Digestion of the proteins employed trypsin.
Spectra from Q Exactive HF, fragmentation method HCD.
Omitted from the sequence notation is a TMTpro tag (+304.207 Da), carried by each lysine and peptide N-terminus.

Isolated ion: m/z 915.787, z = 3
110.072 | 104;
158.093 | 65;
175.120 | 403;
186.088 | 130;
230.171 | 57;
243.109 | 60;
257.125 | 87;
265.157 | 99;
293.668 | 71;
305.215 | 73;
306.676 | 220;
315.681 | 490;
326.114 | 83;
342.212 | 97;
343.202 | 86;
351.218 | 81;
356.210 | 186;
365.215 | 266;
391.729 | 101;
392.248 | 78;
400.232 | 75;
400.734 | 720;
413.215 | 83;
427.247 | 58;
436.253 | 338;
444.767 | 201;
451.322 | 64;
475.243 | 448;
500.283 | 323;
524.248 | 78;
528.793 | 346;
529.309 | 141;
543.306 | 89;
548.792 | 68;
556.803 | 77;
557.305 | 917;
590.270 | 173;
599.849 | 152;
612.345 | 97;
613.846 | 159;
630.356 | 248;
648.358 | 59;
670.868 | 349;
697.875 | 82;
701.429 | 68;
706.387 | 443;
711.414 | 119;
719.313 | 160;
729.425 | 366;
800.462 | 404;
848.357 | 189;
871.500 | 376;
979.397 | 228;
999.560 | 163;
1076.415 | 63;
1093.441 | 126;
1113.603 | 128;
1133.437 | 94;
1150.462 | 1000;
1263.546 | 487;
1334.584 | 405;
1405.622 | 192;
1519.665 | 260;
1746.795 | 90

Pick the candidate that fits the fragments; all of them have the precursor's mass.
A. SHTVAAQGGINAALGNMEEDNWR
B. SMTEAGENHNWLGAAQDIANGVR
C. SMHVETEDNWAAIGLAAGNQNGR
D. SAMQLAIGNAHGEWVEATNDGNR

A, peptide SHTVAAQGGINAALGNMEEDNWR. Matched b and y ions per candidate: 32 for A, 2 for B, 2 for C and 2 for D.

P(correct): 99%
Annotation: immonium H at 110.072; y1-17 at 158.093; y1 at 175.120; int(QG) at 186.088; int(QGG) at 243.109; int(AQG) at 257.125; b2(2+) at 265.157; tag ion at 305.215; b3-18(2+) at 306.676; b3(2+) at 315.681; int(TVAA) at 343.202; b4-18(2+) at 356.210; b4(2+) at 365.215; b5-18(2+) at 391.729; b1 at 392.248; b5(2+) at 400.734; b6-18(2+) at 427.247; b6(2+) at 436.253; y3 at 475.243; b7(2+) at 500.283; b8(2+) at 528.793; b2 at 529.309; b9-17(2+) at 548.792; b9(2+) at 557.305; y4 at 590.270; b3-18 at 612.345; b10(2+) at 613.846; b3 at 630.356; b11(2+) at 670.868; b12-17(2+) at 697.875; a4 at 701.429; b12(2+) at 706.387; b4-18 at 711.414; y5 at 719.313; b4 at 729.425; b5 at 800.462; y6 at 848.357; b6 at 871.500; y7 at 979.397; b7 at 999.560; y8-17 at 1076.415; y8 at 1093.441; b9 at 1113.603; y9-17 at 1133.437; y9 at 1150.462; y10 at 1263.546; y11 at 1334.584; y12 at 1405.622; y13 at 1519.665; y16 at 1746.795